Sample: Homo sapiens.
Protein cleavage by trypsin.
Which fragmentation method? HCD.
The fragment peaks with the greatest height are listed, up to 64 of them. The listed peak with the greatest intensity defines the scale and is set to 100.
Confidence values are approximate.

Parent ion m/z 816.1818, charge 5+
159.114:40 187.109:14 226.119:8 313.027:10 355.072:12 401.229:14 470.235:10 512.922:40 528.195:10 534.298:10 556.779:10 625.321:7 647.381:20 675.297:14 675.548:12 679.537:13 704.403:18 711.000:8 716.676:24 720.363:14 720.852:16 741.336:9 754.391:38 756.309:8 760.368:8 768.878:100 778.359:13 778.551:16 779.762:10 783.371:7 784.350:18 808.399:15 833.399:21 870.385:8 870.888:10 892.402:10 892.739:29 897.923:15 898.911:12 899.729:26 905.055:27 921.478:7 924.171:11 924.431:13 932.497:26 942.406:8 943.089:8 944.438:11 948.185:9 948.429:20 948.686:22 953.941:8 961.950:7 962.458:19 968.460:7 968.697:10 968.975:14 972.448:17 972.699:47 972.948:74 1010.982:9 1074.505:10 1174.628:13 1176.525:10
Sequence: (ac)-SVPPPELIGPMLEPGDEEPQQEEPPTESRDPAPGQER - 0.90
Chemical formula: C174H270N46O65S
Theoretical neutral mass: 4075.8957 Da
Precursor error: -5.7 ppm
Protein: X antigen family member 3 (XAGE3, Q8WTP9)
Location: 16-52
Peaks accounted for: 754.391 y7 | 556.779 y10^2+ | 768.878 y14^2+ | 512.922 y14^3+ | 833.399 y15^2+ | 897.923 y16^2+ | 961.950 y17^2+ | 1074.505 y19^2+ | 716.676 y19^3+ | 892.402 y24^3+ | 760.368 y14-NH3^2+ | 226.119 internal APG | 528.195 internal PGDEE | 534.298 internal PPPEL | 647.381 internal PPPELI | 892.739 y24^3+ isotope